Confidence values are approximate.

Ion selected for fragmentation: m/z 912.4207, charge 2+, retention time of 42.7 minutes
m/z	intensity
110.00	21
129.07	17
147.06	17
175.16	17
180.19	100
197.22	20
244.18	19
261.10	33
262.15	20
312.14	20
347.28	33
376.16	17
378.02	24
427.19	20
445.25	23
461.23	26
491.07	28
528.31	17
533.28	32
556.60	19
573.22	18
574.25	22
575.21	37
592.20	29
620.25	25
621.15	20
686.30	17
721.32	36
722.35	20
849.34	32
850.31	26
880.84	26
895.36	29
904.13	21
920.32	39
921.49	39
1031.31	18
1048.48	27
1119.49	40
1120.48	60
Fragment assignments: 147.06 [y1+], 347.28 [y3+], 533.28 [y5+], 620.25 [y6+], 721.32 [y7+], 849.34 [y8+], 920.32 [y9+], 1048.48 [y10+], 1119.49 [y11+], 261.10 [b2+], 376.16 [b3+], 491.07 [b4+], 592.20 [b5+], 129.07 [y1-H2O+], 574.25 [b5-H2O+], 722.35 [y7+ isotope]
Proposed sequence: LM[+15.9949]DDTIAQAQTSGEAEK, probability 0.99
Theoretical neutral mass: 1822.8255 Da
Bond coverage: 13 of 16
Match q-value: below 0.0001
Residues whose order the peaks leave open: L1-M2, G13-E14, A15-E16

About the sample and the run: Sample species: Salmonella phage SPN3US. The sample was digested using trypsin. Note that the instrument was Orbitrap Fusion Lumos. Fragment m/z values are accurate only to about 0.5.